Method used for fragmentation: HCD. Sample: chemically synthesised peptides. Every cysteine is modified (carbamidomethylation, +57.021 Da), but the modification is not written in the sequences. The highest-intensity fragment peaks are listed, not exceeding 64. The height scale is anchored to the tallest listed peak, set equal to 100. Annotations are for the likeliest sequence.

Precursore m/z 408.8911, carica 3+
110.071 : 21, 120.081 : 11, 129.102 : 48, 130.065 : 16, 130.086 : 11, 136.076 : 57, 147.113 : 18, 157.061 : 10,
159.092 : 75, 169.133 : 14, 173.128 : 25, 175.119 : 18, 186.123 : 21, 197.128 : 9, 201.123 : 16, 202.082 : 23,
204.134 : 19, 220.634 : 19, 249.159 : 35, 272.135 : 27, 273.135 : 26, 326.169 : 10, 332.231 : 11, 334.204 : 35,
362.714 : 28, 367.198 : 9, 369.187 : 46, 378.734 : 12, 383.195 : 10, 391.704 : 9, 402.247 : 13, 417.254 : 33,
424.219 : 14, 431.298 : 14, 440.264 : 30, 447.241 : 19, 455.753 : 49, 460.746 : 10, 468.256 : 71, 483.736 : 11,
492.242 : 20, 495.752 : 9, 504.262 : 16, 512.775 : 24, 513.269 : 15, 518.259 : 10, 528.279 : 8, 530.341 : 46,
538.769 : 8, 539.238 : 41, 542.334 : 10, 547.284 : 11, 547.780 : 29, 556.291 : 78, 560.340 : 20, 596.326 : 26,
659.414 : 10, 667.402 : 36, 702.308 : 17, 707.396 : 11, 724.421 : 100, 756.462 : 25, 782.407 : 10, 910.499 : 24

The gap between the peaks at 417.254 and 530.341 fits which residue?
The observed gap, 113.087, agrees with the residue mass of leucine or isoleucine (L/I), 113.084.

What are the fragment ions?
110.071 -> imm(H), 129.102 -> y1-H2O, 130.086 -> y1-NH3, 147.113 -> y1, 159.092 -> imm(W), 173.128 -> a2, 201.123 -> b2, 202.082 -> int SN, 334.204 -> y5²⁺, 362.714 -> y6²⁺, 417.254 -> y3, 447.241 -> y7-NH3²⁺, 455.753 -> y7²⁺, 504.262 -> y8-NH3²⁺, 512.775 -> y8²⁺, 530.341 -> y4, 547.284 -> y9-H2O²⁺, 547.780 -> y9-NH3²⁺, 556.291 -> y9²⁺, 667.402 -> y5, 707.396 -> y6-NH3, 724.421 -> y6, 910.499 -> y7

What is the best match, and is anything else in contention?
#1 LSNWGHLNRK	99%

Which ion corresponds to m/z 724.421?
You are looking at y6 at m/z 724.421, which corresponds to the last 6 residues (GHLNRK), charge 1+.

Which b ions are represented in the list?
b2.

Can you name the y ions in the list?
y1, y3, y4, y5, y6, y7, y8 and y9.

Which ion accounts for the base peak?
The peak at m/z 724.421 belongs to y6, i.e. the last 6 residues (GHLNRK), charge 1+.